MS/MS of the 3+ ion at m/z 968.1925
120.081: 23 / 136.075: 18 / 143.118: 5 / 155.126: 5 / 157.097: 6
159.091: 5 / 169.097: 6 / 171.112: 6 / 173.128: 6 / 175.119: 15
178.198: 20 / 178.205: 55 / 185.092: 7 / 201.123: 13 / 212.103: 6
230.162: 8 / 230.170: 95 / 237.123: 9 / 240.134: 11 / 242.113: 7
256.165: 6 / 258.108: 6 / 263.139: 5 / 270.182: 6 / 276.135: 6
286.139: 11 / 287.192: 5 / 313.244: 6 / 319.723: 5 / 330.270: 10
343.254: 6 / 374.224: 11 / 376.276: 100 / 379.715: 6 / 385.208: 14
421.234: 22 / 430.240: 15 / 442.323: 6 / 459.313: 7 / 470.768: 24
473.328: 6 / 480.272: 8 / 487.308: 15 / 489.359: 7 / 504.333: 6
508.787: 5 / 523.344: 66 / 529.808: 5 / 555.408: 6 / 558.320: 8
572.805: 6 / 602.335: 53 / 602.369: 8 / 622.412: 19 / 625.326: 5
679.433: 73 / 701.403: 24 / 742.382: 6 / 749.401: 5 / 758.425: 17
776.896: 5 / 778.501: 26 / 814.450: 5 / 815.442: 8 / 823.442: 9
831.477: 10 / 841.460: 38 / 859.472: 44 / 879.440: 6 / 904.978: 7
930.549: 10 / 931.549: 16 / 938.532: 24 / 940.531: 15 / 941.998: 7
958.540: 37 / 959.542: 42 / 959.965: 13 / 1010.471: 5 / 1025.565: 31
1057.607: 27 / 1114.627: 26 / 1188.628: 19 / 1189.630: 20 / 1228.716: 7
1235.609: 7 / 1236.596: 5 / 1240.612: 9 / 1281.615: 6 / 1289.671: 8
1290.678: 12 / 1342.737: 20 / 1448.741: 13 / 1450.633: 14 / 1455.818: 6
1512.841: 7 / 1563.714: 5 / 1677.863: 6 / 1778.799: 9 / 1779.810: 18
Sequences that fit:
1. K(tmt)EDVGTVVGIDLGTTYSC(cam)VGVFK(tmt), 0.99
Elemental formula: C124[13C]8H214N28[15N]2O40S
Calculated mass: 2901.5563 Da
Share of listed intensity explained: 70%
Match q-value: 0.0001
Protein: Endoplasmic reticulum chaperone BiP (Hspa5, P20029)
Species: Mus musculus
Observed mass: 2901.556 Da
Residues whose order the peaks leave open: K1-E2, I10-D11
Ion assignments: 120.081 (F immonium); 136.075 (Y immonium); 143.118 (int GI-CO); 157.097 (int VG); 171.112 (int GI); 173.128 (int TV-CO); 201.123 (int TV); 230.170 (intact tag); 256.165 (int VVG); 270.182 (int VGI); 286.139 (int GID); 330.270 (a1); 376.276 (y1); 379.715 (b5++); 385.208 (int VGID); 421.234 (b6-H2O++); 430.240 (b6++); 459.313 (a2); 470.768 (b7-H2O++); 487.308 (b2); 523.344 (y2); 602.335 (b3); 622.412 (y3); 679.433 (y4); 701.403 (b4); 758.425 (b5); 778.501 (y5); 831.477 (a6); 841.460 (b6-H2O); 859.472 (b6); 930.549 (a7); 938.532 (y6); 940.531 (b7-H2O); 958.540 (b7); 959.542 (b7 M+1); 1025.565 (y7); 1057.607 (b8); 1114.627 (b9); 1188.628 (y8); 1189.630 (y8 M+1); 1289.671 (y9); 1290.678 (y9 M+1); 1342.737 (b11); 1455.818 (b12); 1512.841 (b13)

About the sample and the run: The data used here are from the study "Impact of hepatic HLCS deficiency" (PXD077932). The origin of the sample is Mus musculus. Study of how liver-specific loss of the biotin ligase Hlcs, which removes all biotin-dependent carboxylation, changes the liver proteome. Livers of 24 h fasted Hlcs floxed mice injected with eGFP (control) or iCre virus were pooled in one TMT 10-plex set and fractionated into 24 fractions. Experimental condition: run type: fraction series; material: liver; genotype: Hlcs floxed; time: 24 h fasted; tmt mix: eGFP-injected control and iCre-injected Hlcs liver knockout; fraction: 6. The peptides come from proteins digested with trypsin. MS instrument: Orbitrap Fusion Lumos | fragmentation: HCD.